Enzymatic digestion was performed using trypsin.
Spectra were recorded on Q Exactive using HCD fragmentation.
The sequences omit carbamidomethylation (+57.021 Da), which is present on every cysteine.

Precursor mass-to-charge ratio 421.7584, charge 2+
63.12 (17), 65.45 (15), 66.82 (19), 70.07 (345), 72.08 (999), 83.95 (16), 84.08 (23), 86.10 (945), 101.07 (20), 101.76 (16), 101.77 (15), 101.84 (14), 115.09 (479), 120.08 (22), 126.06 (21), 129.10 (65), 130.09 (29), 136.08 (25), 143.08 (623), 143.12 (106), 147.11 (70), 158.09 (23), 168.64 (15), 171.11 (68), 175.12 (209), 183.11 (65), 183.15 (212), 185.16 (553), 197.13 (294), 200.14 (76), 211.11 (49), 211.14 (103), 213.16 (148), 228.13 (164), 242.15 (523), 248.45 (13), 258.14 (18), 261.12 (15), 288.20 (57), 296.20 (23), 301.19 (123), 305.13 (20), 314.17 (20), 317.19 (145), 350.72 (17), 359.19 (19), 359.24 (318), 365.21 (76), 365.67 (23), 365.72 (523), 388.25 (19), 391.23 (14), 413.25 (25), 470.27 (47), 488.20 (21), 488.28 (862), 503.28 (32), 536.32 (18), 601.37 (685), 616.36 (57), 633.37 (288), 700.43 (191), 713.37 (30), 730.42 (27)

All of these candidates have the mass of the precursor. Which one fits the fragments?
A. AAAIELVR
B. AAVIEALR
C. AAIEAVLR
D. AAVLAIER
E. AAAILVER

Candidate B, AAVIEALR. In terms of matched b and y ions, the counts are 4 for A, 10 for B, 5 for C, 8 for D and 4 for E.

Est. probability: 99%
Peak labels: 175.12: y1 +R; 288.20: y2 +L; 359.24: y3 +A; 488.28: y4 +E; 601.37: y5 +I; 301.19: y5^2; 700.43: y6 +V; 350.72: y6^2; 143.08: b2 +AA; 242.15: b3 +V; 158.09: y1-NH3; 470.27: y4-H2O; 115.09: a2; 413.25: precursor-NH3^2; 143.12: int(AV-CO); 171.11: int(AV); 185.16: int(VI-CO); 213.16: int(VI); 314.17: int(IEA); 72.08: imm(V); 86.10: imm(L/I)